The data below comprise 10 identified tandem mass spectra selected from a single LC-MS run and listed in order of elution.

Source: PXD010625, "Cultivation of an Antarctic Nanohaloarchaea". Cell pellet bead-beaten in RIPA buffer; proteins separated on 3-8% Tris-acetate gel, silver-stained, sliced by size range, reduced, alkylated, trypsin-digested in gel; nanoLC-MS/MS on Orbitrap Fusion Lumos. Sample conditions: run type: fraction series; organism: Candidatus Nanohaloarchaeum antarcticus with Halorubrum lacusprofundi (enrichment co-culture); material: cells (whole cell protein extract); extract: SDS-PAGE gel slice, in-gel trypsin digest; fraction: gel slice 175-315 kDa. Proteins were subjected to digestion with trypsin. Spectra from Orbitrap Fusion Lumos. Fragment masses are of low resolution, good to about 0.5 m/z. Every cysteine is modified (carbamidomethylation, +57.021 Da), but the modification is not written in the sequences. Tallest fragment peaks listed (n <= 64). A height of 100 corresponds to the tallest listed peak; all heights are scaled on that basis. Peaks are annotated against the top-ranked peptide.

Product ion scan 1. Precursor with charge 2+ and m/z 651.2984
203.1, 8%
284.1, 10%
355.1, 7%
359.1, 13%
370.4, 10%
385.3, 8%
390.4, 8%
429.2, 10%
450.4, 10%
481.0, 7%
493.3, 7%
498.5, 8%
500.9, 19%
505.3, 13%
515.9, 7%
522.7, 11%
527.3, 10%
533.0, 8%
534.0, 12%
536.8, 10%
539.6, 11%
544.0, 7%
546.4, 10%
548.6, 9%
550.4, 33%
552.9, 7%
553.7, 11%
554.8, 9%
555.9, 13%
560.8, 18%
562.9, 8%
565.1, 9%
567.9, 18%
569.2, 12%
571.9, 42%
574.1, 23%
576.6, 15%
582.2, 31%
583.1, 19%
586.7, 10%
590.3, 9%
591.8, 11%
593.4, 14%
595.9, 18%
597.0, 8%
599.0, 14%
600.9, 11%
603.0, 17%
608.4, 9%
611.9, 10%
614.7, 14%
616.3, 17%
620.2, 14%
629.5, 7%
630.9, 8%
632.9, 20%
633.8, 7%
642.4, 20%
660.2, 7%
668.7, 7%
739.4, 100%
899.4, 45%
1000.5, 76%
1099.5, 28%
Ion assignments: 505.3 -> y4, 739.4 -> y6 +PH, 370.4 -> y6^2, 899.4 -> y7 +C, 450.4 -> y7^2, 1000.5 -> y8 +T, 500.9 -> y8^2, 1099.5 -> y9 +V, 550.4 -> y9^2, 600.9 -> y10^2 +T, 203.1 -> b2 +TT, 660.2 -> b6, 284.1 -> b3-H2O, 385.3 -> b4-H2O
Plausible peptides: {"TTVTCPHDQSR": "99%"}
Mass error: -0.6 ppm
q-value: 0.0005

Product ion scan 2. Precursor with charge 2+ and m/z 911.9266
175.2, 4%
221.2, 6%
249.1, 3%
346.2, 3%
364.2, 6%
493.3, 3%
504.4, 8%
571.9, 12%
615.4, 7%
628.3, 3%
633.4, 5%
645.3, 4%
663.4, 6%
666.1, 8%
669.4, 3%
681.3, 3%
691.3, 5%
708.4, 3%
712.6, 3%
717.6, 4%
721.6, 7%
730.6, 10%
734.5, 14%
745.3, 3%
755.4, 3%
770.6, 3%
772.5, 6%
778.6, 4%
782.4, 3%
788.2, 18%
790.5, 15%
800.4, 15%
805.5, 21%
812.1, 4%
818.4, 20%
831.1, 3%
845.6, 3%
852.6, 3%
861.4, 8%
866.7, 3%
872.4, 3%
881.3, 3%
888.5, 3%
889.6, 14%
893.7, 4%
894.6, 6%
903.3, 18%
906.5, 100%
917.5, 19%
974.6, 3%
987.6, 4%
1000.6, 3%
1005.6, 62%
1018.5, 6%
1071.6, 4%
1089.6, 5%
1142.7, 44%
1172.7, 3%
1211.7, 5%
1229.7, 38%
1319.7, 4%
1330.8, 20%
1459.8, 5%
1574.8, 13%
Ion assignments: 175.2 -> y1 +R, 504.4 -> y4 +TVE, 633.4 -> y5 +E, 734.5 -> y6 +T, 805.5 -> y7 +A, 906.5 -> y8 +T, 1005.6 -> y9 +V, 1142.7 -> y10 +H, 571.9 -> y10^2, 1229.7 -> y11 +S, 1330.8 -> y12 +T, 666.1 -> y12^2, 1459.8 -> y13 +E, 730.6 -> y13^2, 1574.8 -> y14 +D, 788.2 -> y14^2, 249.1 -> b2 +TF, 364.2 -> b3 +D, 493.3 -> b4 +E, 681.3 -> b6 +TS, 818.4 -> b7 +H, 917.5 -> b8 +V, 1018.5 -> b9 +T, 1089.6 -> b10 +A, 1319.7 -> b12 +TE, 888.5 -> y8-H2O, 987.6 -> y9-H2O, 1211.7 -> y11-H2O, 346.2 -> b3-H2O, 663.4 -> b6-H2O, 800.4 -> b7-H2O, 1000.6 -> b9-H2O, 1071.6 -> b10-H2O, 1172.7 -> b11-H2O, 221.2 -> a2, 790.5 -> a7, 889.6 -> y8-NH3 or a8, 903.3 -> prec-H2O^2
Plausible peptides: {"TFDETSHVTATETVER": "99%"}
Mass error: +0.3 ppm
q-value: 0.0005

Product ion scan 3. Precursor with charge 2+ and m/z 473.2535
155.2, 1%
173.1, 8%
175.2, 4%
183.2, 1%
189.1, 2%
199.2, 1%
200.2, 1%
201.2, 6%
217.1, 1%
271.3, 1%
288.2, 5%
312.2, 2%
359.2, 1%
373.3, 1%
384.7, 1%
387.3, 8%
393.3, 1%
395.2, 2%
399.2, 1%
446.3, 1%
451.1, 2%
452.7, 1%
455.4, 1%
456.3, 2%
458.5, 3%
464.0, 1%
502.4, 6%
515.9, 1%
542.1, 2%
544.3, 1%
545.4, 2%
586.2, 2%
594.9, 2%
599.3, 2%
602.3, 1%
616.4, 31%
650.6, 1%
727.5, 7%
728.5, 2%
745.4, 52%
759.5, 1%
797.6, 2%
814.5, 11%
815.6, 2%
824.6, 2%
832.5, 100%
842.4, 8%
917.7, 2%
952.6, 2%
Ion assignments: 175.2 -> y1 +R, 288.2 -> y2 +L, 387.3 -> y3 +V, 502.4 -> y4 +D, 616.4 -> y5 +N, 745.4 -> y6 +E, 832.5 -> y7 +S, 201.2 -> b2 +LS, 599.3 -> y5-NH3, 727.5 -> y6-H2O, 814.5 -> y7-H2O, 312.2 -> b3-H2O, 542.1 -> b5-NH3, 173.1 -> a2, 815.6 -> y7-H2O 13C
Plausible peptides: {"LSENDVLR": "99%"}
Mass error: -0.3 ppm
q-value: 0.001

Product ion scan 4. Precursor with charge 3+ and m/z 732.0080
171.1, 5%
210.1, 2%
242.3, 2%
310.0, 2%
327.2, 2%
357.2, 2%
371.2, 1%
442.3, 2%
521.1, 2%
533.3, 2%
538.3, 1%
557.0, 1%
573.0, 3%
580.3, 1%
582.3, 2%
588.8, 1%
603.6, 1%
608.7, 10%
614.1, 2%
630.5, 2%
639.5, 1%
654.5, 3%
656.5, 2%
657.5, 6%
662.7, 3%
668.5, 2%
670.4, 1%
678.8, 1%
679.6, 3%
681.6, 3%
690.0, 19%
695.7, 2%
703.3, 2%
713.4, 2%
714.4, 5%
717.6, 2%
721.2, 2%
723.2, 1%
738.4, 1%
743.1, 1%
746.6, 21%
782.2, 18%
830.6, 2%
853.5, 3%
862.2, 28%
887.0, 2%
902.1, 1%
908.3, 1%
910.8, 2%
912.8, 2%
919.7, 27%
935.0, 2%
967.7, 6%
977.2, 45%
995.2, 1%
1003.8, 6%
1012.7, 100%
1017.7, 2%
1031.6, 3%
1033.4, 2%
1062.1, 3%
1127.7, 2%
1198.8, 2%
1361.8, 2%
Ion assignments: 442.3 -> y4, 573.0 -> y10^2, 608.7 -> y11^2 +A, 690.0 -> y12^2 +Y, 746.6 -> y13^2 +L, 782.2 -> y14^2 +A, 862.2 -> y15^2 +C, 919.7 -> y16^2 +D, 977.2 -> y17^2 +D, 1012.7 -> y18^2 +A, 1062.1 -> y19^2 +V, 171.1 -> b2 +AV, 327.2 -> y3-H2O
Plausible peptides: {"AVADDCALYACASNRNPGIR": "99%"}
Mass error: -1.5 ppm
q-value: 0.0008

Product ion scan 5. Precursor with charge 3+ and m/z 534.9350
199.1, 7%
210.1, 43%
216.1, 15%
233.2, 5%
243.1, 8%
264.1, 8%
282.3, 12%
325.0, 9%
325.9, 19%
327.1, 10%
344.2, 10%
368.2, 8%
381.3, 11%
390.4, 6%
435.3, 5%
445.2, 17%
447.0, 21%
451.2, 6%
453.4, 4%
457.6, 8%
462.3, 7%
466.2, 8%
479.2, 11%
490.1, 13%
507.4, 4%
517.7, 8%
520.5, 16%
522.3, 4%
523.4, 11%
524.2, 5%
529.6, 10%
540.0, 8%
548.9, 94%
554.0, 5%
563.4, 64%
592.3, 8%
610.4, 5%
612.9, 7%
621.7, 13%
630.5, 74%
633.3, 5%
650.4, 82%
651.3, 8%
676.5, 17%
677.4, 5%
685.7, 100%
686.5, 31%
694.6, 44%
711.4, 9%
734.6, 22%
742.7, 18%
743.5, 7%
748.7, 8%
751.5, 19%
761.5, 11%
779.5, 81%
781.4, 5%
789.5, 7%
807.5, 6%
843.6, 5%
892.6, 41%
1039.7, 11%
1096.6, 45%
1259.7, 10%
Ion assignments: 563.4 -> y4, 282.3 -> y4^2, 650.4 -> y5 +S, 325.9 -> y5^2, 779.5 -> y6 +E, 390.4 -> y6^2, 892.6 -> y7 +L, 447.0 -> y7^2, 1039.7 -> y8 +F, 520.5 -> y8^2, 1096.6 -> y9 +G, 548.9 -> y9^2, 1259.7 -> y10 +Y, 630.5 -> y10^2, 694.6 -> y11^2 +Q, 751.5 -> y12^2 +N, 216.1 -> b2 +TN, 344.2 -> b3 +Q, 507.4 -> b4 +Y, 711.4 -> b6 +GF, 633.3 -> y5-NH3, 761.5 -> y6-H2O, 381.3 -> y6-H2O^2, 540.0 -> y9-H2O^2, 742.7 -> y12-H2O^2, 199.1 -> b2-NH3, 327.1 -> b3-NH3, 807.5 -> b7-NH3, 479.2 -> a4, 651.3 -> y5 13C
Plausible peptides: {"TNQYGFLESPYRK": "99%"}
Mass error: -0.4 ppm
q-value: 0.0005

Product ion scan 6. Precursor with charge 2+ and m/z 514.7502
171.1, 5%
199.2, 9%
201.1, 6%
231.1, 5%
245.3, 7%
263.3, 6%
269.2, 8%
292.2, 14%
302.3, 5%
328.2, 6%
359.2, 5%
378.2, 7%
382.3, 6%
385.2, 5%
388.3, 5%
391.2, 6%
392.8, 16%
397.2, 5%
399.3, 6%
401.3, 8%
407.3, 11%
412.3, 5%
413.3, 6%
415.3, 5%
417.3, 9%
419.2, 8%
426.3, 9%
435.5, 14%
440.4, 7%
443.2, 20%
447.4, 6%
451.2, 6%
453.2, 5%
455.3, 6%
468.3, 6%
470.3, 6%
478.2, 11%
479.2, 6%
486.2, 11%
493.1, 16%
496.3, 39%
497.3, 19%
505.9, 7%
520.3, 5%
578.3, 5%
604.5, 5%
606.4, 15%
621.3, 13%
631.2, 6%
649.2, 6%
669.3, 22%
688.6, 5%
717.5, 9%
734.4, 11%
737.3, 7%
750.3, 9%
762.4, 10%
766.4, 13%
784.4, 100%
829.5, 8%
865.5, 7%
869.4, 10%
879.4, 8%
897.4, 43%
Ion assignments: 245.3 -> y2 +LL, 737.3 -> y6, 865.5 -> y7 +K, 292.2 -> b2 +YK, 407.3 -> b3 +D, 669.3 -> b5 +FD, 784.4 -> b6 +D, 392.8 -> b6^2, 897.4 -> b7 +L, 766.4 -> b6-H2O, 879.4 -> b7-H2O, 869.4 -> a7, 505.9 -> prec-H2O^2
Plausible peptides: {"YKDFDDLL": "99%"}
Mass error: -0.4 ppm
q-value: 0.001

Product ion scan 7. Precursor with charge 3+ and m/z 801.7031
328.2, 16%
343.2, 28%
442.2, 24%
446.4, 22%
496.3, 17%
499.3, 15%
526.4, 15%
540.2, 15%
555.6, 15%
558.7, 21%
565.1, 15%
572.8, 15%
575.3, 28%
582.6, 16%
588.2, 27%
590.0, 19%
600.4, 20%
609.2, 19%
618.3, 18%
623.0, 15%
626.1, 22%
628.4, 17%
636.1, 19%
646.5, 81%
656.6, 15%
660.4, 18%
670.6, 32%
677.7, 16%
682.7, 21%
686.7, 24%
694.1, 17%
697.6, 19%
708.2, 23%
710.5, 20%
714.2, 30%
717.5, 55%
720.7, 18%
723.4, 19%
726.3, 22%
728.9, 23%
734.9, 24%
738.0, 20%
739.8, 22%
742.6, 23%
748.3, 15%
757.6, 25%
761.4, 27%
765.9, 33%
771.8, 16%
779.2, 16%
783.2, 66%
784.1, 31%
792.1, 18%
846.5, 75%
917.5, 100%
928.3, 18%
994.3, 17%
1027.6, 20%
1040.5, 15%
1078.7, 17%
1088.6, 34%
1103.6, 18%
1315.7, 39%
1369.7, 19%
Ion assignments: 446.4 -> y4, 575.3 -> y5 +E, 646.5 -> y6 +A, 717.5 -> y7 +A, 846.5 -> y8 +E, 917.5 -> y9 +A, 1103.6 -> y11 +SV, 1315.7 -> y13 +PD, 343.2 -> b4, 442.2 -> b5 +V, 499.3 -> b6 +G, 761.4 -> b8 +FD, 1088.6 -> b11 +PDD, 328.2 -> y3-NH3, 734.9 -> b15-H2O^2, 628.4 -> y6-H2O or b7-H2O
Plausible peptides: {"AAEAVGFDPDDPDSVAEAAETVAR": "99%"}
Mass error: +0.0 ppm
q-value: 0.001

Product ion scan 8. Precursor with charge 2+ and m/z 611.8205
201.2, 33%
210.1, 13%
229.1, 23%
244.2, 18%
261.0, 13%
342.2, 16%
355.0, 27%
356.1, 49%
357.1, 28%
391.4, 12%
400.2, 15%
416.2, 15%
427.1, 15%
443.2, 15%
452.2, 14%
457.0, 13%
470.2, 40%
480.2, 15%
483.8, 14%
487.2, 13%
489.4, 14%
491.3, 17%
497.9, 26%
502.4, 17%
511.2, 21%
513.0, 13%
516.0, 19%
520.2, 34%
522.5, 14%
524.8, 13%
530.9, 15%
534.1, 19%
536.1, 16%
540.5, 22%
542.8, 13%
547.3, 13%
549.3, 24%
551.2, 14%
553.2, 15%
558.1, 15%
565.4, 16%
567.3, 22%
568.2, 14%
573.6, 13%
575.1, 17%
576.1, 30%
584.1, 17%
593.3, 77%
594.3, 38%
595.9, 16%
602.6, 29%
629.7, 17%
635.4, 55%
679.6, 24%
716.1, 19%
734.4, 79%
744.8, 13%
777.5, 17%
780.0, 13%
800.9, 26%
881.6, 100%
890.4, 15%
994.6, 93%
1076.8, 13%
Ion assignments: 244.2 -> y2 +PK, 391.4 -> y3 +F, 520.2 -> y4 +E, 635.4 -> y5 +D, 734.4 -> y6 +V, 881.6 -> y7 +F, 994.6 -> y8 +L, 497.9 -> y8^2, 547.3 -> y9^2 +V, 229.1 -> b2 +EV, 342.2 -> b3 +L, 201.2 -> a2
Plausible peptides: {"EVLFVDEFPK": "99%"}
Mass error: -1.4 ppm
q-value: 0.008

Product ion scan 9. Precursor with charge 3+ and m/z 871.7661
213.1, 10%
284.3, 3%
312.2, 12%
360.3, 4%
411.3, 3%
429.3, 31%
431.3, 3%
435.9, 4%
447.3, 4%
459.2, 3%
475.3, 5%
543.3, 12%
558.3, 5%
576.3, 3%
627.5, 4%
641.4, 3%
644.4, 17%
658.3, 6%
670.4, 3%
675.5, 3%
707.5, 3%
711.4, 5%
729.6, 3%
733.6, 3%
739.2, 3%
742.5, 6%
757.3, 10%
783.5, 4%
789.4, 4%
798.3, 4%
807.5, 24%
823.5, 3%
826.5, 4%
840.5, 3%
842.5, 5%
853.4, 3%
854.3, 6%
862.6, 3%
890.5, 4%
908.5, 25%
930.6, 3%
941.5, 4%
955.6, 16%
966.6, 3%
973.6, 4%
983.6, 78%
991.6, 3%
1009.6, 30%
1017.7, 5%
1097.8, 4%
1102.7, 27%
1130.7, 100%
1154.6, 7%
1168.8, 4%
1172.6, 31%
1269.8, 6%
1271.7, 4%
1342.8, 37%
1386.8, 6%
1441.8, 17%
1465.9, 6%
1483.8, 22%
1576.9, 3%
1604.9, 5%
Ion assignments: 429.3 -> y5, 644.4 -> y7 +TN, 807.5 -> y8 +Y, 908.5 -> y9 +T, 1009.6 -> y10 +T, 1172.6 -> y11 +Y, 1386.8 -> y13 +DV, 1483.8 -> y14 +P, 742.5 -> y14^2, 658.3 -> b6, 757.3 -> b7 +V, 435.9 -> b8^2 +L, 983.6 -> b9 +L, 1130.7 -> b10 +F, 1342.8 -> b12 +PD, 1441.8 -> b13 +V, 1604.9 -> b14 +Y, 411.3 -> y5-H2O, 789.4 -> y8-H2O, 890.5 -> y9-H2O, 991.6 -> y10-H2O, 1154.6 -> y11-H2O, 641.4 -> b6-NH3, 966.6 -> b9-NH3, 955.6 -> a9, 1102.7 -> a10, 543.3 -> y6 or b5
Plausible peptides: {"AEADRDVLLFPDVYTTYTNPGAGK": "99%"}
Mass error: +0.2 ppm
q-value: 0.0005

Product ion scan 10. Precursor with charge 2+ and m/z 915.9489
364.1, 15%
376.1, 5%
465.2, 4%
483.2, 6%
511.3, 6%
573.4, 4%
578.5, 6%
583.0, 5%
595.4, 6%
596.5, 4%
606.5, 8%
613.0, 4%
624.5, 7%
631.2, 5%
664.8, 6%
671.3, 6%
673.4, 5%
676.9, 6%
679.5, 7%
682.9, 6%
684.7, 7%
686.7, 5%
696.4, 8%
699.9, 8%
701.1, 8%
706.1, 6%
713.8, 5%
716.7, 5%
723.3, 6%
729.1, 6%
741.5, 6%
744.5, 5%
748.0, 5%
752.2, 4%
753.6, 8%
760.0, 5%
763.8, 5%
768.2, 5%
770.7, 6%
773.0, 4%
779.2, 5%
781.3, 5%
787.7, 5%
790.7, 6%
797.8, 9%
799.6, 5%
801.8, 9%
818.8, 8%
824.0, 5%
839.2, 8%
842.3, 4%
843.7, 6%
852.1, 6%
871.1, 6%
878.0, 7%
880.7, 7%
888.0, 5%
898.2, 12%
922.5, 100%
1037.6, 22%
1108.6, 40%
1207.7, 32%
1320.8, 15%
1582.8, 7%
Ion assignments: 595.4 -> y5, 696.4 -> y6 +T, 922.5 -> y8 +PE, 1037.6 -> y9 +D, 1108.6 -> y10 +A, 1207.7 -> y11 +V, 1320.8 -> y12 +L, 1582.8 -> y14 +DF, 364.1 -> b3 +TFD, 511.3 -> b4 +F, 624.5 -> b5 +L, 679.5 -> y6-NH3, 606.5 -> b5-H2O, 483.2 -> a4
Plausible peptides: {"TFDFLVADPETGYTVR": "99%"}
Mass error: -0.2 ppm
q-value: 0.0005